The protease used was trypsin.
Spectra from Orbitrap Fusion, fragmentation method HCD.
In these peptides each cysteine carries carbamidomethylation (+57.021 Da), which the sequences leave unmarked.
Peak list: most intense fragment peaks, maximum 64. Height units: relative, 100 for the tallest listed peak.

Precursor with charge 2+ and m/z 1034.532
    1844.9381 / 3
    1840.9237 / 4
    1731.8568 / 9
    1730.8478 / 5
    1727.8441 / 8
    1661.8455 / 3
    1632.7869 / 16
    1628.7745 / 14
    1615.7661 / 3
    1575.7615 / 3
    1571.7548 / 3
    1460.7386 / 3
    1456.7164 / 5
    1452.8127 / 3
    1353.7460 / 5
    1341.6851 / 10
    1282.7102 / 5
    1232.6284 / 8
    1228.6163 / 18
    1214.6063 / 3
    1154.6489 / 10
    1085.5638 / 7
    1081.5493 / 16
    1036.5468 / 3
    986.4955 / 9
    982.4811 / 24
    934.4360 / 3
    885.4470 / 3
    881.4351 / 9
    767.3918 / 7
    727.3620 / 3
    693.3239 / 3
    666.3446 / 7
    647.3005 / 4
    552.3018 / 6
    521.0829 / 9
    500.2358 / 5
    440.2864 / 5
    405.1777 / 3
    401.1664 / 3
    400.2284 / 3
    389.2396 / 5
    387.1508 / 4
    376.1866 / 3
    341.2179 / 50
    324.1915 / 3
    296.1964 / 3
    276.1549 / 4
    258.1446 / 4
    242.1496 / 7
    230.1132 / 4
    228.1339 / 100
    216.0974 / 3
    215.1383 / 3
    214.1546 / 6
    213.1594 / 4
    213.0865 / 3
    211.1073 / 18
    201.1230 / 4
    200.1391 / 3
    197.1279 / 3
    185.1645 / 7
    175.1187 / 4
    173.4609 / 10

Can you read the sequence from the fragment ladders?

The 2+ precursor at m/z 1034.532 corresponds to a neutral mass of 2067.049 Da.

Series: y; read from: C-terminus; start: water plus a proton (19.018):
y2 276.1549: +257.1371 = maybe E + K, or R + T; order not shown
y3 389.2396: +113.0847 = L/I
y4 552.3018: +163.0622 = Y
y5 666.3446: +114.0428 = N
y6 767.3918: +101.0472 = T
y7 881.4351: +114.0433 = N
y8 982.4811: +101.0460 = T
y9 1081.5493: +99.0682 = V
y10 1228.6163: +147.0670 = F
y12 1456.7164: +228.1001 = maybe D + L/I, or E + V, or M + P, or N + N; order not shown
y13 1571.7548: +115.0384 = D
y14 1628.7745: +57.0197 = G
y15 1727.8441: +99.0696 = V
y16 1840.9237: +113.0796 = L/I
Last y ion to whole peptide (MH+): 227.13 = maybe A + R, or L/I + N, or Q + V; order not shown

In the b series, reading runs from the N-terminus and begins at a proton (1.007):
b2 228.1339: +227.1266 = maybe A + R, or L/I + N, or Q + V; order not shown
b3 341.2179: +113.0840 = L/I
b4 440.2864: +99.0685 = V
b 727.3620: +287.0756 = a gap of unknown composition

From b 727.3620, y 1456.7164 and the neutral mass: 115.01 = D
From b 727.3620, y 1228.6163 and the neutral mass: 113.09 = L/I

Putting the steps together: <gap 227.1266>LVGDDLFVTNTNYL<gap 257.1371>. This is not a full sequence. Any L could be I.

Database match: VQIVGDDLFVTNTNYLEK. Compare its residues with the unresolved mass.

227.1266 = VQ (calculated 227.127)
257.1371 = EK (calculated 257.138)
The peptide's calculated mass is 2067.052 Da.

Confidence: very strong
Ion assignments: internal IV-CO 185.16; a2+ 200.14; internal VT 201.12; b2-NH3+ 211.11; internal IV 213.16; internal QI-CO 214.15; internal TN 216.10; b2+ 228.13; internal QI 242.15; y2-H2O+ 258.14; y2+ 276.15; b3-NH3+ 324.19; b3+ 341.22; internal DLF 376.19; internal VGDD 387.15; y3+ 389.24; internal GDDL 401.17; b4+ 440.29; y4+ 552.30; y5+ 666.34; b7+ 727.36; y6+ 767.39; y7+ 881.44; y8+ 982.48; y9+ 1081.55; y10+ 1228.62; y12+ 1456.72; y13+ 1571.75; y14+ 1628.77; y15+ 1727.84; y16+ 1840.92